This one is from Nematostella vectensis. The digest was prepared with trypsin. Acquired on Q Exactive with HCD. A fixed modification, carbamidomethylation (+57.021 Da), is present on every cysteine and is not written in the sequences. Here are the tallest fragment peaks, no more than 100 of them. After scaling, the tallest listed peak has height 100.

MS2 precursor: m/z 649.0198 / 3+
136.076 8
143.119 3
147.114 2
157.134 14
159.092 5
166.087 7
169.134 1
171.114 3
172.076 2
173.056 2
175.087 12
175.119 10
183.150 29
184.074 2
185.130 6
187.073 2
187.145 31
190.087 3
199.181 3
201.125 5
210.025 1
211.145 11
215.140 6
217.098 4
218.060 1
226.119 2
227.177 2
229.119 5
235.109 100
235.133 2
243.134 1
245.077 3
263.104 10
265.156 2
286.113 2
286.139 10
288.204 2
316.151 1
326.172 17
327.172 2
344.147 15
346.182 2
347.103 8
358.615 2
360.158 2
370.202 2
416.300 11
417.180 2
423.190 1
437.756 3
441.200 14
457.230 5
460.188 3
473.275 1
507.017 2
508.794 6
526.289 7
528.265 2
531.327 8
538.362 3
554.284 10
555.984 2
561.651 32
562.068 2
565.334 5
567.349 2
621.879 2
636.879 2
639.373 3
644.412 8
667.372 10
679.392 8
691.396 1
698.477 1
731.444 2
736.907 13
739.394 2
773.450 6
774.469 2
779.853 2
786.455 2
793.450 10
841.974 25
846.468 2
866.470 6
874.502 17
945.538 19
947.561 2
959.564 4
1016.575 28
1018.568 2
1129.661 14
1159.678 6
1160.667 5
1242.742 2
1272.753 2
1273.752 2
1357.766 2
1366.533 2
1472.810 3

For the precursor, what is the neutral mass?
Subtract 1.00728 from the m/z and multiply the result by 3: 1944.038 Da.

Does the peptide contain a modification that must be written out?
No modifications to list.

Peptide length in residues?
17 amino acid residues.

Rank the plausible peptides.
DFPLDDLLAATELDKIR, 99%

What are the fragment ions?
157.134 = int. LA-CO, 175.119 = y1, 183.150 = int. PL-CO, 185.130 = int. LA, 199.181 = int. LL-CO, 201.125 = int. LD-CO, 211.145 = int. PL, 215.140 = int. EL-CO, 227.177 = int. LL, 229.119 = int. LD, 235.109 = a2, 243.134 = int. EL, 263.104 = b2, 288.204 = y2, 326.172 = int. PLD, 344.147 = int. LDD, 360.158 = b3, 416.300 = y3, 437.756 = y7^2, 441.200 = int. PLDD, 457.230 = int. LDDL, 473.275 = y8^2, 508.794 = y9^2, 531.327 = y4, 554.284 = int. PLDDL, 561.651 = y15^3, 565.334 = y10^2, 621.879 = y11^2, 644.412 = y5, 667.372 = int. PLDDLL, 679.392 = y12^2, 736.907 = y13^2, 773.450 = y6, 793.450 = y14^2, 841.974 = y15^2, 874.502 = y7, 945.538 = y8, 1016.575 = y9, 1129.661 = y10, 1242.742 = y11, 1357.766 = y12, 1472.810 = y13